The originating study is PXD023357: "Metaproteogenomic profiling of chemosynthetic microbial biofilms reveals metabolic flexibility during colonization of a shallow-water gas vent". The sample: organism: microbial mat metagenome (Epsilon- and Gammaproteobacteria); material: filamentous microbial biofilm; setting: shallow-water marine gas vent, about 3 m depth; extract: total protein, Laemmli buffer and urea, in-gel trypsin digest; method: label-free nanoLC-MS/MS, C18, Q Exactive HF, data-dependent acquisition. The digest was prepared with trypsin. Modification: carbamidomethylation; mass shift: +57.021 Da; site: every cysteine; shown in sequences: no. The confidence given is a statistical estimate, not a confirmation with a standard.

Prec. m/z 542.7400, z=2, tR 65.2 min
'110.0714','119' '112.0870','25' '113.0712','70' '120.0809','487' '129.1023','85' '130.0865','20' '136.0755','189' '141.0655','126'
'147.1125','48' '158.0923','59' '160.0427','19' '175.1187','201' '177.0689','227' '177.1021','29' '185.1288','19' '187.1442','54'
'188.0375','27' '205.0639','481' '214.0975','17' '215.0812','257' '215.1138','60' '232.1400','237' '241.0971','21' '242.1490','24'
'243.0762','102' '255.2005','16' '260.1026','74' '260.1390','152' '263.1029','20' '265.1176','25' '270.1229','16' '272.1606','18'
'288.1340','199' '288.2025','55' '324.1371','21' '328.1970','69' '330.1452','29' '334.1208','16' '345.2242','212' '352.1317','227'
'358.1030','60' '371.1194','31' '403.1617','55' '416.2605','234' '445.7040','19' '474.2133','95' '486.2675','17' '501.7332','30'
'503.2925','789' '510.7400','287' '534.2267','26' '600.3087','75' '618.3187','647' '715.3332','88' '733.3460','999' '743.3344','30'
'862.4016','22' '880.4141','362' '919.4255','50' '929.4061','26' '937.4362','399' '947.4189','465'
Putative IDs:
- M[Oxidation]GFDDSALGR (confident, 99%)
Modified residues: oxidation on M1
Formula: C44H69N13O17S
Calculated monoisotopic mass: 1083.4655 Da
Mass error: -0.1 ppm
Share of listed intensity explained: 76%
Bond coverage: 9 of 9
Neutral mass: 1083.465 Da
Residues the ladder does not order: none
Explained peaks: 733.35 -> y(7), 503.29 -> y(5), 618.32 -> y(6), 120.08 -> immonium F, 205.06 -> b(2), 937.44 -> y(9), 880.41 -> y(8), 510.74 -> precursor-CH4SO²⁺, 232.14 -> y(2), 416.26 -> y(4), 352.13 -> b(3), 177.07 -> a(2), 345.22 -> y(3), 175.12 -> y(1), 288.13 -> b(3)-CH4SO, 141.07 -> b(2)-CH4SO, 715.33 -> y(7)-H2O, 600.31 -> y(6)-H2O, 328.20 -> y(3)-NH3, 215.11 -> y(2)-NH3, 158.09 -> y(1)-NH3, 403.16 -> b(4)-CH4SO, 919.43 -> y(9)-H2O, 534.23 -> precursor-NH3²⁺, 112.09 -> immonium R-NH3, 242.15 -> internal ALG, 862.40 -> y(8)-H2O, 324.14 -> a(3), 263.10 -> internal FD, 185.13 -> internal AL, 272.16 -> internal SAL, 486.27 -> y(5)-NH3, 334.12 -> b(3)-H2O